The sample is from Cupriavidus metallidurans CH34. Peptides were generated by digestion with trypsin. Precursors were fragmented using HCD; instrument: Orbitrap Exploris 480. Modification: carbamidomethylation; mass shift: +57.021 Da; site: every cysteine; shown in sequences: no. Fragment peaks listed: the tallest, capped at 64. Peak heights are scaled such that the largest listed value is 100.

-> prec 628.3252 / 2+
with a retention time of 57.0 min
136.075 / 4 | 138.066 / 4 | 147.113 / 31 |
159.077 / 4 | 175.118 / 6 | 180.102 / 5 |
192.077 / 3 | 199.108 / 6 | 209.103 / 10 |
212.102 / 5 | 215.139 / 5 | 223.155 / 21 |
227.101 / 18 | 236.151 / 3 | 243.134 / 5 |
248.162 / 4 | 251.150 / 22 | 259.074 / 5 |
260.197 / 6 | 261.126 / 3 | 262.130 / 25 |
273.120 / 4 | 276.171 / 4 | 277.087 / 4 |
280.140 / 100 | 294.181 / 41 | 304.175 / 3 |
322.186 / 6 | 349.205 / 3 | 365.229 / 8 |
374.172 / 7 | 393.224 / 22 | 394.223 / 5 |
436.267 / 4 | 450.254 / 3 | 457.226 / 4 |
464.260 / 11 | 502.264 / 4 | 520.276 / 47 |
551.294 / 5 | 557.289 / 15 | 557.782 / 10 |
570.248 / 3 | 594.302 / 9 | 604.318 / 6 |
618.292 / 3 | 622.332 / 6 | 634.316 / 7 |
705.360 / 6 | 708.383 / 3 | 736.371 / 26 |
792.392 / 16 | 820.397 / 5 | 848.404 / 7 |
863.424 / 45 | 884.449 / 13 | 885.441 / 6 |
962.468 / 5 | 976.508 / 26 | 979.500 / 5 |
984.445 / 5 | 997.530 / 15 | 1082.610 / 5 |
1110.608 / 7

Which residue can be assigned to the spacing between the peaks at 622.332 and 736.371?
The match is asparagine (N): gap 114.039, residue mass 114.043.

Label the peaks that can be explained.
147.113,y1
294.181,y2
520.276,y4
634.316,y5
705.360,y6
792.392,y7
863.424,y8
976.508,y9
557.289,y10^2+
280.140,b3
393.224,b4
464.260,b5
551.294,b6
622.332,b7
736.371,b8
962.468,b10
276.171,y2-H2O
502.264,y4-H2O
262.130,b3-H2O
604.318,b7-H2O
365.229,a4
436.267,a5
708.383,a8
159.077,internal AS
199.108,internal PE-CO
209.103,internal AH
212.102,internal NP
223.155,internal HL-CO
227.101,internal PE
251.150,internal HL
273.120,internal SAN
322.186,internal AHL
374.172,internal PEF

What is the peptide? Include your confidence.
AAHLASANPEFK [0.99]